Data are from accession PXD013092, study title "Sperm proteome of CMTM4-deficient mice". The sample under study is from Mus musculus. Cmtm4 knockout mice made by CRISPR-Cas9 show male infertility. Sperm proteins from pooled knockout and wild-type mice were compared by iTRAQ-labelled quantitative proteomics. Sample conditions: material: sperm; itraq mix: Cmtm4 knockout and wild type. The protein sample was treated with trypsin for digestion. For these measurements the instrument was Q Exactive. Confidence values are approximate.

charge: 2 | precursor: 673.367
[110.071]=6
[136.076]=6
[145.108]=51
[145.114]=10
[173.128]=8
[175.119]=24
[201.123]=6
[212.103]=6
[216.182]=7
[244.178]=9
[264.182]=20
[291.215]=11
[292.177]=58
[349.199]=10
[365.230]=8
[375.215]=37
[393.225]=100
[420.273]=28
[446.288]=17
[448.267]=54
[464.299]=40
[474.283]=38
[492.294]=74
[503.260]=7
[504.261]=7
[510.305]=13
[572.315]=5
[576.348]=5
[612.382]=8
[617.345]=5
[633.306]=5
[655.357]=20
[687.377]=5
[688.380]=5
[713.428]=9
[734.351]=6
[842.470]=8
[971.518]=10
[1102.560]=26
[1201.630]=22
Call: [+144.1021]-VMEETPNILR [confident]
Mods: an iTRAQ 4-plex tag on the N-terminus | Elemental formula: C55[13C]3H100N15[15N]O18S | Explained intensity: 26% | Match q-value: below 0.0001 | Order not fixed by the main ion series: P6-L9
Peak identities:
[110.071]=6 "unassigned"
[136.076]=6 "unassigned"
[145.108]=51 "whole tag"
[145.114]=10 "unassigned"
[173.128]=8 "unassigned"
[175.119]=24 "y_1"
[201.123]=6 "unassigned"
[212.103]=6 "unassigned"
[216.182]=7 "a_1"
[244.178]=9 "b_1"
[264.182]=20 "unassigned"
[291.215]=11 "unassigned"
[292.177]=58 "unassigned"
[349.199]=10 "unassigned"
[365.230]=8 "unassigned"
[375.215]=37 "b_2"
[393.225]=100 "unassigned"
[420.273]=28 "unassigned"
[446.288]=17 "unassigned"
[448.267]=54 "unassigned"
[464.299]=40 "unassigned"
[474.283]=38 "unassigned"
[492.294]=74 "unassigned"
[503.260]=7 "unassigned"
[504.261]=7 "b_3"
[510.305]=13 "unassigned"
[572.315]=5 "unassigned"
[576.348]=5 "unassigned"
[612.382]=8 "y_5"
[617.345]=5 "unassigned"
[633.306]=5 "b_4"
[655.357]=20 "unassigned"
[687.377]=5 "unassigned"
[688.380]=5 "unassigned"
[713.428]=9 "y_6"
[734.351]=6 "b_5"
[842.470]=8 "y_7"
[971.518]=10 "y_8"
[1102.560]=26 "y_9"
[1201.630]=22 "unassigned"